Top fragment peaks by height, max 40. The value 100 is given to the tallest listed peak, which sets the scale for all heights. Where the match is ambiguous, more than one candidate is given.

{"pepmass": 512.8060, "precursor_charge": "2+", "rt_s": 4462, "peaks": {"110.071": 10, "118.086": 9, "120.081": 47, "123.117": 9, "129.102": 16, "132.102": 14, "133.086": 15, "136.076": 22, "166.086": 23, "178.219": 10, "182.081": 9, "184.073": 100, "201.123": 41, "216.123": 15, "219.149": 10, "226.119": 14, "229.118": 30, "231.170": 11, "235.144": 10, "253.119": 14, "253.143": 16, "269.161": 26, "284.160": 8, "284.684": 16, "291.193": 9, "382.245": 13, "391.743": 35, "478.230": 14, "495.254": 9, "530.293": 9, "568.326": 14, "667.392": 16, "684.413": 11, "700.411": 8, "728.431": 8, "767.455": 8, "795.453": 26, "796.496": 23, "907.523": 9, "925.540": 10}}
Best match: VESTILLHI
Estimated confidence: 99%
Modified residues: none
Monoisotopic mass: 1023.5964 Da
Precursor mass error: +1.0 ppm
Share of listed intensity explained: 25%
Backbone bonds with an ion: 5 of 8
Source protein: Ubiquitin carboxyl-terminal hydrolase CYLD (CYLD, Q9NQC7)
Location: 291-299
Organism: Homo sapiens
Neutral mass: 1023.597 Da
Peak annotations: y1 +I (132.102); y2 +H (269.161); y3 +L (382.245); y7 (796.496); y8 +E (925.540); b2 +VE (229.118); y8-H2O (907.523); a2 (201.123); Imm-H (110.071)

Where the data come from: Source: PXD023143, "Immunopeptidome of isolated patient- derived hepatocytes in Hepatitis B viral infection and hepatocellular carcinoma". Taxon: Homo sapiens. Sample conditions: extract: HLA-I bound peptides (immunoprecipitation). Note that the peptides were measured with no protease digestion. Mass spectrometer: Orbitrap Fusion Lumos. Fragmentation method: HCD.